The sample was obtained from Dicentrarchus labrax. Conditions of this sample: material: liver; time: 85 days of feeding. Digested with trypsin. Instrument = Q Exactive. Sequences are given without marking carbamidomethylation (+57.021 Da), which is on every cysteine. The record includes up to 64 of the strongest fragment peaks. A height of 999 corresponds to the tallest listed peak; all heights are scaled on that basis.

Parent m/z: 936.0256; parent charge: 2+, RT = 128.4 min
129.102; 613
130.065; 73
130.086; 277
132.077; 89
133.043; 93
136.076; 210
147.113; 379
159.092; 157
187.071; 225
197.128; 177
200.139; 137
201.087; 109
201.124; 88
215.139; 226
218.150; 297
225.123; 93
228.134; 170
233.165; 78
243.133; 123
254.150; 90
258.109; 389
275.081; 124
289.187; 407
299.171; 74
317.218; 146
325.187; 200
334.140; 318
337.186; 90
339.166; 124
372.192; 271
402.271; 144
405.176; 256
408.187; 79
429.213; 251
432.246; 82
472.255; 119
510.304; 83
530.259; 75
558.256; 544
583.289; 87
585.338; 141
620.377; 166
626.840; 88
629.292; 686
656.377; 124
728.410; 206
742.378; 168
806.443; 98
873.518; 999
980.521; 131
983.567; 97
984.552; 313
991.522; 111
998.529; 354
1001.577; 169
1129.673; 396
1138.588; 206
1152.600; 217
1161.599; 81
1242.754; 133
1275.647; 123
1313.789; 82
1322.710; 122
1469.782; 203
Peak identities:
y(1)	147.113
y(2)	218.150
y(3)	289.187
y(4)	402.271
y(6)	620.377
y(9)	873.518
y(10)	1001.577
y(11)	1129.673
y(12)	1242.754
y(13)	1313.789
b(2)	225.123
b(3)	372.192
b(4)	429.213
b(5)	558.256
b(6)	629.292
b(7)	742.378
b(9)	998.529
b(11)	1152.600
b(13)	1322.710
b(14)	1469.782
y(1)-H2O	129.102
y(1)-NH3	130.086
y(2)-H2O	200.139
y(2)-NH3	201.124
y(10)-NH3	984.552
b(9)-H2O	980.521
a(2)	197.128
a(5)	530.259
GE internal	187.071
EA internal	201.087
GVA internal	228.134
PGV internal	254.150
GEA internal	258.109
PGVA internal	325.187
FGE internal	334.140
FGEA internal	405.176
PGVAF internal	472.255
PGVAFI internal	585.338
Suggested sequence: [-17.0265]-QLFGEAIKQPGVAFIAAK
Confidence in the match: firm, 99%
Elemental formula: C89H139N21O23; Calculated mass: 1870.0353 Da; Error: +0.7 ppm; Backbone bonds with an ion: 15 of 17; Protein match: Cathepsin D (ctsd, A0A8C4I4Q0); Location: 166-183; Protein's organism: Dicentrarchus labrax; Measured neutral mass: 1870.037 Da; Order not fixed by the main ion series: Q1-L2, P10-G11